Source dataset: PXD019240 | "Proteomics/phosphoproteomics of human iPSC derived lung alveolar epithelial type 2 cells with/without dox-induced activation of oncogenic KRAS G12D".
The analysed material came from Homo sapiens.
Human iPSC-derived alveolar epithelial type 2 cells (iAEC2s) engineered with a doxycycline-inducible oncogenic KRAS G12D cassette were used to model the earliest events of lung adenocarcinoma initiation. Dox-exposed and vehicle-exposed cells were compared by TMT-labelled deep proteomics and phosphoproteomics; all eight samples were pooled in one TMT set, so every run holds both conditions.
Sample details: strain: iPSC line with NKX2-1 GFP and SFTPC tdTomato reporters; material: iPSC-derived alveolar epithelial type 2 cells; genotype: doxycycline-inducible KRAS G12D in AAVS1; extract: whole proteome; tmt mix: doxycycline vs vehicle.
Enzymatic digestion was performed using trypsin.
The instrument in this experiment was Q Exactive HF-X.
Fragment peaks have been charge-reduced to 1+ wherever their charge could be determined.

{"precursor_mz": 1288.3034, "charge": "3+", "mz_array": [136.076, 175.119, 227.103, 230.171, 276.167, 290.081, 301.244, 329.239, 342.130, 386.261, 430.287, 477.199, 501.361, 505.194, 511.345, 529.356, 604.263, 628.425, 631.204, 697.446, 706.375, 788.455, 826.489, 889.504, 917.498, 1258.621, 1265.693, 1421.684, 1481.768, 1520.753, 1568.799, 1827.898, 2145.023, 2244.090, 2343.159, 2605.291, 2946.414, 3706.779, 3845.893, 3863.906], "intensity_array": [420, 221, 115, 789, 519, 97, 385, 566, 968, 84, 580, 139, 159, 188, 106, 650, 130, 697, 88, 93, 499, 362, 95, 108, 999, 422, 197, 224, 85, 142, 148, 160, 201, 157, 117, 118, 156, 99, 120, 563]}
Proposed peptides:
1. (tmt)-VTVVC(cam)EPEDYVVVSTEMQSSESK(tmt)DTSLETR (almost certain, 99%)
Intensity explained: 89%; Bond coverage: 18 of 29; Precursor neutral mass: 3861.888 Da; Residues whose order the peaks leave open: P7-D9, S14-E16, M17-Q18, S20-E21, S22-D24, T25-E28
Annotated peaks:
136.076  immonium Y
175.119  y1
227.103  internal EP
230.171  cleaved tag
276.167  y2
290.081  internal C(cam)E
301.244  a1
329.239  b1
342.130  internal PED
430.287  b2
501.361  a3
505.194  internal PEDY
511.345  b3-H2O
529.356  b3
604.263  internal PEDYV
628.425  b4
706.375  y6
788.455  b5
889.504  a6
917.498  b6
1258.621  b9
1265.693  y9
1421.684  b10
1481.768  y11
1520.753  b11
1568.799  y12
1827.898  y14
2145.023  y17
2244.090  y18
2343.159  y19
2605.291  y21
2946.414  y24